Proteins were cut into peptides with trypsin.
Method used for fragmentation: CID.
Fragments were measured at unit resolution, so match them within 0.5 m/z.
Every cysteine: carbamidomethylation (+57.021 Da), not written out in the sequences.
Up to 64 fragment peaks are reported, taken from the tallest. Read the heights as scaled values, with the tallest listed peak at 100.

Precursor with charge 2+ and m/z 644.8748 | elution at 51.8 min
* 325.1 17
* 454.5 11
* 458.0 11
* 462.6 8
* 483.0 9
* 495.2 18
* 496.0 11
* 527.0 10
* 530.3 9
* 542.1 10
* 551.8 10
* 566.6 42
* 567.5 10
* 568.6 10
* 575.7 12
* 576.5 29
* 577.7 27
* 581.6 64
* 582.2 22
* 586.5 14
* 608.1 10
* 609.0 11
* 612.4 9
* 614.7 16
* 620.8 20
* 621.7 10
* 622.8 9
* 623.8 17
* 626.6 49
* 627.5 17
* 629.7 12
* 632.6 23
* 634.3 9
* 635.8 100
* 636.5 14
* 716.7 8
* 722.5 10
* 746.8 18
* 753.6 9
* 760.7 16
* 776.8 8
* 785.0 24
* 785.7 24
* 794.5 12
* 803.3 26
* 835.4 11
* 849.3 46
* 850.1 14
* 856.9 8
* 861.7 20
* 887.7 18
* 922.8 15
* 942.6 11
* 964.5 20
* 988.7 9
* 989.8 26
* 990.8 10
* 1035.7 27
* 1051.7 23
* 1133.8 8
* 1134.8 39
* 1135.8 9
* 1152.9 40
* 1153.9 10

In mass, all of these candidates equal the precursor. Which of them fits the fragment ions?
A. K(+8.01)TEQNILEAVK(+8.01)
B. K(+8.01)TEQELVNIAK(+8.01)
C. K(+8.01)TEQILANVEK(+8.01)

The answer is K(+8.01)TEQNILEAVK(+8.01), option A. Matched b and y ions: 16 for A, 9 for B and 10 for C.

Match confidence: very strong
Peak annotations: 454.5 is y4, 495.2 is b4, 635.8 is precursor-18(2+), 722.5 is b6, 794.5 is y7, 835.4 is b7, 922.8 is y8, 964.5 is b8, 1035.7 is b9, 1051.7 is y9, 1134.8 is b10, 1135.8 is b10 13C, 1152.9 is y10, 1153.9 is y10 13C